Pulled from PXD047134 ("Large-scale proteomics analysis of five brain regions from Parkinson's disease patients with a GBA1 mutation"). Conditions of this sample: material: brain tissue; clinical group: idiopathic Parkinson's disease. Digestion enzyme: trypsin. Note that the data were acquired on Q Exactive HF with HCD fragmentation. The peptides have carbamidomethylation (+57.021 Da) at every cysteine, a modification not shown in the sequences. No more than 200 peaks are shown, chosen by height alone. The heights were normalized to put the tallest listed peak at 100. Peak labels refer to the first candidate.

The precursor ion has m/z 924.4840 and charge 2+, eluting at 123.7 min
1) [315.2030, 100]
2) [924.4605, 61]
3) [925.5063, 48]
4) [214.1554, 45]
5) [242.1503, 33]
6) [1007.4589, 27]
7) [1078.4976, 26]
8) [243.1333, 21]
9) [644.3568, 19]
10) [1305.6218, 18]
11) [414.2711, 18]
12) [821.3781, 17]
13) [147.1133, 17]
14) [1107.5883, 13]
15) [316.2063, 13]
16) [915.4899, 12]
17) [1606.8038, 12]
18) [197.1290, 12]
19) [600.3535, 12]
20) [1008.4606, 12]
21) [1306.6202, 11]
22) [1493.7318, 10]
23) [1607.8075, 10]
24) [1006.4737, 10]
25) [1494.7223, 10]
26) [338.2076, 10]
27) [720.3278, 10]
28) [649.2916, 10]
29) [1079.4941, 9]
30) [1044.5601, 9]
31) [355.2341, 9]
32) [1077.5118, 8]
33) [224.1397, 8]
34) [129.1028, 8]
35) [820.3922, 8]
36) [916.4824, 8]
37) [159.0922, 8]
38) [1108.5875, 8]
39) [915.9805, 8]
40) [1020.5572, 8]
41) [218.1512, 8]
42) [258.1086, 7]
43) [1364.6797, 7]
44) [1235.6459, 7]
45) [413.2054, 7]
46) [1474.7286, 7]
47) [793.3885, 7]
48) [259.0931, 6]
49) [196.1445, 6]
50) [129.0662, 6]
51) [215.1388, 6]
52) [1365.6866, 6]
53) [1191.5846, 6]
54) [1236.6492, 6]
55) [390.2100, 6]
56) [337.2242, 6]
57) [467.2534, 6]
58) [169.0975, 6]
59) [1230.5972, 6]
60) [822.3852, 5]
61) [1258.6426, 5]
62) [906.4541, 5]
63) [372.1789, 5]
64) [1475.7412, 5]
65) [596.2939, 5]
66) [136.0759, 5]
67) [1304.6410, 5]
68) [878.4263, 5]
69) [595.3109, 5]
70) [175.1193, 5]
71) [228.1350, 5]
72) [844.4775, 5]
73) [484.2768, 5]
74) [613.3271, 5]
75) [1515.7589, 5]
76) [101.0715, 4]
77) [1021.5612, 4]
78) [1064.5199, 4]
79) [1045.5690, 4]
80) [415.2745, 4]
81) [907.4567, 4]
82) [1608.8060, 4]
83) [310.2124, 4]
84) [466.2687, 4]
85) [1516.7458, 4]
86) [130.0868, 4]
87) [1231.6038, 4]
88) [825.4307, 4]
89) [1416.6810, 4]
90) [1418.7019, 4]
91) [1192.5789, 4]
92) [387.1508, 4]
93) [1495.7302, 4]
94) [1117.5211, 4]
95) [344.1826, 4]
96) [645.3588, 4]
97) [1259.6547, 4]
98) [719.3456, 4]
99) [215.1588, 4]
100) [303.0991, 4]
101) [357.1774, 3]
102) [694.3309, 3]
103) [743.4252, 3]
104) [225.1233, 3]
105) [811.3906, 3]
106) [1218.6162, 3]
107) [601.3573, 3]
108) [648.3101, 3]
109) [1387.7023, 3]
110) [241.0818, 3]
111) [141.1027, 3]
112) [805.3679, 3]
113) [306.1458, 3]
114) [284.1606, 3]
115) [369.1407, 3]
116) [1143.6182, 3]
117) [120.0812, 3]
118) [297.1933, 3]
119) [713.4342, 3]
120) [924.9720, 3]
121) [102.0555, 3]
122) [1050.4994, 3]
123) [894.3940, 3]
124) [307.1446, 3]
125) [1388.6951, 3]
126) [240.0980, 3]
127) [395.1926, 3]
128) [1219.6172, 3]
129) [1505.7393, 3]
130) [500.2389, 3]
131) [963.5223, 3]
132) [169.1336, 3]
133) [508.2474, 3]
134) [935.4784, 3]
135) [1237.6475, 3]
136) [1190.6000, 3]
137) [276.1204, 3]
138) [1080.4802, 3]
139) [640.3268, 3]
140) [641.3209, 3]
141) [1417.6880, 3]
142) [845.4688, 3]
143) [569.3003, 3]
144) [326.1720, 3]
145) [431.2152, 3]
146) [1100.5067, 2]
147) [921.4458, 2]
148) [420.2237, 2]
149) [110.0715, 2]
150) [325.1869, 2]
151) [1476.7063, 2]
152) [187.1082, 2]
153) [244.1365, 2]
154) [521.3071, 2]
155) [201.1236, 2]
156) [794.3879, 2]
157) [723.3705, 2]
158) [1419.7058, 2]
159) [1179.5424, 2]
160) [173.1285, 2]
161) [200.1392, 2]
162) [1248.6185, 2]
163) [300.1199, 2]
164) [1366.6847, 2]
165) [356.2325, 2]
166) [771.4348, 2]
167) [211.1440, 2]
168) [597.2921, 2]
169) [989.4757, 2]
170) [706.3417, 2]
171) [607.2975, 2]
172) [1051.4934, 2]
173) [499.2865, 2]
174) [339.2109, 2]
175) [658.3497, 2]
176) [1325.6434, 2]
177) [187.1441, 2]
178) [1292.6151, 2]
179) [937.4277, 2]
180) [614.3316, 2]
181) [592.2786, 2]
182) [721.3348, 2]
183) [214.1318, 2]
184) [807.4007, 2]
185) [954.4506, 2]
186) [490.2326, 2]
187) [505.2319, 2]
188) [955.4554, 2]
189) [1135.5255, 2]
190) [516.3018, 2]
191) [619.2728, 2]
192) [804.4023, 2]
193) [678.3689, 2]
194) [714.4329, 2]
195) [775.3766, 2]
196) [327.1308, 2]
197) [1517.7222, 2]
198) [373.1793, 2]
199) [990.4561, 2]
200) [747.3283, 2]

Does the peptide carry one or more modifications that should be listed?
No reportable modification.

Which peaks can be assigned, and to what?
* 147.11 = y1
* 218.15 = y2
* 315.20 = y3
* 414.27 = y4
* 600.35 = y5
* 713.43 = y6
* 963.52 = y8
* 1020.56 = y9
* 1107.59 = y10
* 1235.65 = y11
* 1364.68 = y12
* 1493.73 = y13
* 1606.80 = y14
* 242.15 = b2
* 355.23 = b3
* 484.28 = b4
* 613.33 = b5
* 1135.53 = b10
* 1248.62 = b11
* 129.10 = y1-H2O
* 130.09 = y1-NH3
* 200.14 = y2-H2O
* 201.12 = y2-NH3
* 297.19 = y3-H2O
* 1218.62 = y11-NH3
* 1476.71 = y13-NH3
* 224.14 = b2-H2O
* 225.12 = b2-NH3
* 337.22 = b3-H2O
* 338.21 = b3-NH3
* 466.27 = b4-H2O
* 467.25 = b4-NH3
* 595.31 = b5-H2O
* 596.29 = b5-NH3
* 723.37 = b6-H2O
* 811.39 = b7-NH3
* 954.45 = b9-H2O
* 1117.52 = b10-H2O
* 1230.60 = b11-H2O
* 1416.68 = b12-H2O
* 1515.76 = b13-H2O
* 101.07 = a1
* 214.16 = a2
* 915.49 = prec-H2O^2
* 915.98 = prec-NH3^2
* 141.10 = PA-CO internal
* 169.10 = PA internal
* 169.13 = VP-CO internal
* 197.13 = VP internal
* 215.14 = IE-CO internal
* 240.10 = EQ-H2O internal
* 241.08 = EE-H2O internal
* 243.13 = IE internal
* 258.11 = EQ internal
* 259.09 = EE internal
* 369.14 = EEQ-H2O internal
* 372.18 = IEE internal
* 387.15 = EEQ internal
* 500.24 = IEEQ internal
* 102.06 = immonium E
* 136.08 = immonium Y
* 159.09 = immonium W
* 215.16 = a2+i
* 244.14 = IE internal+i
* 316.21 = y3+i
* 339.21 = b3-NH3+i
* 373.18 = IEE internal+i
* 415.27 = y4+i
* 597.29 = b5-NH3+i
* 601.36 = y5+i
* 614.33 = b5+i
* 714.43 = y6+i
* 916.48 = prec-NH3^2+i
* 955.46 = b9-H2O+i
* 1021.56 = y9+i
* 1108.59 = y10+i
* 1219.62 = y11-NH3+i
* 1231.60 = b11-H2O+i
* 1236.65 = y11+i
* 1237.65 = y11+2i
* 1365.69 = y12+i
* 1366.68 = y12+2i
* 1417.69 = b12-H2O+i
* 1418.70 = b12-H2O+2i
* 1419.71 = b12-H2O+3i
* 1494.72 = y13+i
* 1495.73 = y13+2i
* 1607.81 = y14+i
* 1608.81 = y14+2i

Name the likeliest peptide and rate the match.
QIIEEQSGSYIWVPAK
Conf.: 0.99